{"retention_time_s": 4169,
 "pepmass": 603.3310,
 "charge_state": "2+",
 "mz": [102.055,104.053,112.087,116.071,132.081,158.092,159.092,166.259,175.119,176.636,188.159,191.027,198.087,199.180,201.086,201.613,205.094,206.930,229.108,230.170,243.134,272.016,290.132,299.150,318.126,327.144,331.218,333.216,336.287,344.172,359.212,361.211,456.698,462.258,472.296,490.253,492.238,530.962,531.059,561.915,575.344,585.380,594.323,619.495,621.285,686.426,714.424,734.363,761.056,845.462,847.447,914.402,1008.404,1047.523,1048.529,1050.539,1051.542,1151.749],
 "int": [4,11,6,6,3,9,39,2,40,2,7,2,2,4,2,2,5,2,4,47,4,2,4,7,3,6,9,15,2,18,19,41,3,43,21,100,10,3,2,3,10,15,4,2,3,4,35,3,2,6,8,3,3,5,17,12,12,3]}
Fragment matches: 175.119 -> y1; 492.238 -> y3; 621.285 -> y4; 734.363 -> y5; 847.447 -> y6; 359.212 -> b1; 472.296 -> b2; 585.380 -> b3; 714.424 -> b4; 845.462 -> b5; 158.092 -> y1-NH3; 344.172 -> y2-NH3; 331.218 -> a1; 686.426 -> a4; 594.323 -> precursor-H2O^2; 102.055 -> imm E; 104.053 -> imm M; 112.087 -> imm R-NH3; 159.092 -> imm W; 230.170 -> tag ion
Possible identities:
- (+229.16)-ELIEMWR	99%
Mods: a TMT 6/10/11-plex tag on the N-terminus; Formula: C52[13C]4H89N12[15N]O14S; Monoisotopic mass: 1204.6477 Da; Precursor error: -0.2 ppm; Explained intensity: 47%; Source protein: tRNA methyltransferase 10 homolog C (TRMT10C, G1T0M2); Protein's organism: Oryctolagus cuniculus; Measured neutral mass: 1204.647 Da

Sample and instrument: The sample comes from Oryctolagus cuniculus. The sample: strain: New Zealand White; material: left ventricular myocardium; tmt channels: daunorubicin-treated and saline control, 3 animals each. Enzyme: trypsin. Acquisition details: instrument Q Exactive, fragmentation HCD.